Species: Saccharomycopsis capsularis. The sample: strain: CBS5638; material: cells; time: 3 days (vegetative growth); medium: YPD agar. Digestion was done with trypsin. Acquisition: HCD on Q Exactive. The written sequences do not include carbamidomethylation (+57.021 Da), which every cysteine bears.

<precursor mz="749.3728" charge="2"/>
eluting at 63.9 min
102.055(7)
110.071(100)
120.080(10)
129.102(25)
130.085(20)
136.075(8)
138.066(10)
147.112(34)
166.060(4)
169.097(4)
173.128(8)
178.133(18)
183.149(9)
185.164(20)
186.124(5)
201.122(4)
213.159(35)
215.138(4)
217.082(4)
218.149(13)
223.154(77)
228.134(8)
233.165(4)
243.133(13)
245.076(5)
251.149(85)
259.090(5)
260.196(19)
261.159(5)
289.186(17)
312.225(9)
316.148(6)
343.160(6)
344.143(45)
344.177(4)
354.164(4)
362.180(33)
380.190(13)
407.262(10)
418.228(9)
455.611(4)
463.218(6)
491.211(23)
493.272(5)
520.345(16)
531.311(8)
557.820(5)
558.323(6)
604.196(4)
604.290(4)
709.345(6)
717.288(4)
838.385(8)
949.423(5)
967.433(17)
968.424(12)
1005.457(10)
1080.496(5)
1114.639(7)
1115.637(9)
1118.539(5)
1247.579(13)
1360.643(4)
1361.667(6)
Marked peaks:
102.055 → immonium E
110.071 → immonium H
129.102 → y_1-18
130.085 → y_1-17
147.112 → y_1
201.122 → y_2-17
215.138 → int. IT
217.082 → int. TD
218.149 → y_2
223.154 → a_2
243.133 → int. LE
245.076 → int. DE
251.149 → b_2
259.090 → int. EE
289.186 → y_3
344.177 → int. EIT
362.180 → b_3-18
380.190 → b_3
418.228 → y_4
493.272 → b_4
531.311 → y_5
709.345 → b_6
838.385 → b_7
949.423 → b_8-18
967.433 → b_8
1005.457 → y_9
1080.496 → b_9
1118.539 → y_10
1247.579 → y_11
Top candidate: HLEITDEEIEAAK, 0.99
Monoisotopic mass: 1496.7359 Da; Source protein: Adenylosuccinate lyase (DASC09_011580, A0AAV5QGE6); Residues: 63-75; Measured neutral mass: 1496.731 Da